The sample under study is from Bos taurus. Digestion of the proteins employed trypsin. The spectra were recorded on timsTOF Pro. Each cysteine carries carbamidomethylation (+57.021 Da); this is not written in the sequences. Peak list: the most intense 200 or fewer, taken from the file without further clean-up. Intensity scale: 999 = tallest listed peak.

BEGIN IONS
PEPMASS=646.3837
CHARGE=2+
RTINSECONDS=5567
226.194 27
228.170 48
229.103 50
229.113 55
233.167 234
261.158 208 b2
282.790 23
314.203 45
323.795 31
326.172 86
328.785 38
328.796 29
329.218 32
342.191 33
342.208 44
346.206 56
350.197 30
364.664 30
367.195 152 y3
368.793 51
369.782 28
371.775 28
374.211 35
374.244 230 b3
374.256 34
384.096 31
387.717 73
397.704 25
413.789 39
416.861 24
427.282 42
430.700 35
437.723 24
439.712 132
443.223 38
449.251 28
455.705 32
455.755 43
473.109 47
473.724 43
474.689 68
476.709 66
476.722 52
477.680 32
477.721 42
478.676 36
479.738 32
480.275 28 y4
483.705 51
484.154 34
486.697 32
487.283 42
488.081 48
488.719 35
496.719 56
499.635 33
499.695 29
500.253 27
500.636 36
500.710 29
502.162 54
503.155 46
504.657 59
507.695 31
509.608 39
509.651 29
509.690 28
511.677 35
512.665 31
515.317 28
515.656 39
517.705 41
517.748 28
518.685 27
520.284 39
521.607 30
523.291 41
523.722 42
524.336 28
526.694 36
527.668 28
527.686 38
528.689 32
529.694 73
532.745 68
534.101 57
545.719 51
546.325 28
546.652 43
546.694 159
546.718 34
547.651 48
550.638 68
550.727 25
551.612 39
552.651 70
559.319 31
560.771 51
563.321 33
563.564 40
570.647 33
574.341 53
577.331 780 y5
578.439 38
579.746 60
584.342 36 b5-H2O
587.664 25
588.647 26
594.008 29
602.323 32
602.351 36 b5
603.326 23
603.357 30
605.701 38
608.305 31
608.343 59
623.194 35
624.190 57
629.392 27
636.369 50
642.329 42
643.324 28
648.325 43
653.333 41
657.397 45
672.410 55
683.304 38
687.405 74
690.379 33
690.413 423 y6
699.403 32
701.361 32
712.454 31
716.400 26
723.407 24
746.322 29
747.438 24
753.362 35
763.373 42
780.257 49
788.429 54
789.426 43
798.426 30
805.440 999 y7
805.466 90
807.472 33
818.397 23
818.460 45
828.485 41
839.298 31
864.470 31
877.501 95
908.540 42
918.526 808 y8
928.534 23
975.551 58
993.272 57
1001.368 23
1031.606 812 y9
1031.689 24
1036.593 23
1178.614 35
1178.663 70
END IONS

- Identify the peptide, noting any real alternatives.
  LFLIDLPLYGK (99%)